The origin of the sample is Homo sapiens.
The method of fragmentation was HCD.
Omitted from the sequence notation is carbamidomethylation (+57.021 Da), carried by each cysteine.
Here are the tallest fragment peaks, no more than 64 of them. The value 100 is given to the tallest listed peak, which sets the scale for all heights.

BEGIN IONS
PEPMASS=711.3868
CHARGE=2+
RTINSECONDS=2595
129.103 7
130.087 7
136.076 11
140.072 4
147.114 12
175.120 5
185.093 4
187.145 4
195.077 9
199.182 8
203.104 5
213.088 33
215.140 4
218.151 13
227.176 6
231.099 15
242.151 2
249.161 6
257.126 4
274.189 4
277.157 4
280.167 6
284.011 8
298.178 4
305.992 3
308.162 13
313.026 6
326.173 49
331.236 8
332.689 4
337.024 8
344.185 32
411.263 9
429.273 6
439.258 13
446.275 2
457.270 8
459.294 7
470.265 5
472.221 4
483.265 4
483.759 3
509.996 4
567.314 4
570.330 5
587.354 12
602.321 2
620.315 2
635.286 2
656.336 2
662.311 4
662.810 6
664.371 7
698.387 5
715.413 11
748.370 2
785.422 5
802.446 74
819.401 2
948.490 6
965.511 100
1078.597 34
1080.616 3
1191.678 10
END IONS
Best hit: ETLLYSQQQLAK (90%)
PTMs: none
Cleavages seen: 10 of 11
From protein: Sorting nexin-1 (SNX1, Q13596)
Location: 498-509
Species: Homo sapiens
Order not fixed by the main ion series: E1-T2
Assigned peaks: 147.114 = y1 +K; 218.151 = y2 +A; 331.236 = y3 +L; 459.294 = y4 +Q; 587.354 = y5 +Q; 715.413 = y6 +Q; 802.446 = y7 +S; 965.511 = y8 +Y; 1078.597 = y9 +L; 1191.678 = y10 +L; 231.099 = b2 +ET; 344.185 = b3 +L; 457.270 = b4 +L; 129.103 = y1-H2O; 130.087 = y1-NH3; 570.330 = y5-NH3; 698.387 = y6-NH3; 785.422 = y7-NH3; 948.490 = y8-NH3; 213.088 = b2-H2O; 326.173 = b3-H2O; 439.258 = b4-H2O; 602.321 = b5-H2O; 203.104 = a2; 429.273 = a4; 187.145 = internal TL-CO; 199.182 = internal LL-CO; 215.140 = internal TL; 227.176 = internal LL; 242.151 = internal QL; 249.161 = internal LY-CO; 257.126 = internal QQ; 277.157 = internal LY; 472.221 = internal SQQQ; 136.076 = imm. Y